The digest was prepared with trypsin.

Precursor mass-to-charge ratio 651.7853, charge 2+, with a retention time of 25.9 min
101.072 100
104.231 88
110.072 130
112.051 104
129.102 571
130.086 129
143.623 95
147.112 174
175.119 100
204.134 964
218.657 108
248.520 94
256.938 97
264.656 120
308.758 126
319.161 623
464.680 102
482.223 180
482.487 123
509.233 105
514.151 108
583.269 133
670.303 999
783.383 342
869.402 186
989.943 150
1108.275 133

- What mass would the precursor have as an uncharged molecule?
  A neutral mass of 1301.556 Da follows from (m/z − 1.00728) × 2.

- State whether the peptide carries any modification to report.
  Yes (oxidation on M4).

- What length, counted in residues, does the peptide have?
  12 residues in total.

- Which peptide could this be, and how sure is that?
  GSNM(ox)NLSTYDGK, probability 99%

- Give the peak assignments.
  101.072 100 ?
104.231 88 ?
110.072 130 ?
112.051 104 ?
129.102 571 y1-H2O
130.086 129 y1-NH3
143.623 95 ?
147.112 174 y1
175.119 100 ?
204.134 964 y2
218.657 108 ?
248.520 94 ?
256.938 97 ?
264.656 120 ?
308.758 126 ?
319.161 623 y3
464.680 102 ?
482.223 180 y4
482.487 123 ?
509.233 105 ?
514.151 108 ?
583.269 133 y5
670.303 999 y6
783.383 342 y7
869.402 186 ?
989.943 150 ?
1108.275 133 ?

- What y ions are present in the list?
  y1, y2, y3, y4, y5, y6 and y7.

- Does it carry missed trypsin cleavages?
  Zero.

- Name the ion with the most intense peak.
  The peak at m/z 670.303 is y6: the last 6 residues (STYDGK), charge 1+.